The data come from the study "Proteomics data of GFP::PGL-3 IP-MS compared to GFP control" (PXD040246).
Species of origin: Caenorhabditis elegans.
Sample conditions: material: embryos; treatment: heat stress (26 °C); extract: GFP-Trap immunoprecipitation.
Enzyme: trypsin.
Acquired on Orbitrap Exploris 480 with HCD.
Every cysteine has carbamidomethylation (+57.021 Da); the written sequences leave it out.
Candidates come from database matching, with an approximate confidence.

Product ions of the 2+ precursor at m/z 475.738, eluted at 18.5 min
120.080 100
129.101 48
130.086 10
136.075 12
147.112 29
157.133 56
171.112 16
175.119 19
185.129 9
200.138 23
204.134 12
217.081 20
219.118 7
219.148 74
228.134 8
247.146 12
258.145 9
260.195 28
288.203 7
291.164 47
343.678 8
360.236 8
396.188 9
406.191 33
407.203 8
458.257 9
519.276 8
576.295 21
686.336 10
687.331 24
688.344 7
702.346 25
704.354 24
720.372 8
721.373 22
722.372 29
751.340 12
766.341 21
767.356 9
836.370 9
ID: AIDM[Oxidation]M[Oxidation]PLK - 0.90
Chemical formula: C40H71N9O13S2; Bond coverage: 3 of 7; Order taken from the database: A1-I2, D3-P6
Assignments: y1+ = 147.11, y2+ = 260.20, y6+ = 766.34, b2+ = 185.13, y1-H2O+ = 129.10, y1-NH3+ = 130.09, y6-CH4SO+ = 702.35, a2+ = 157.13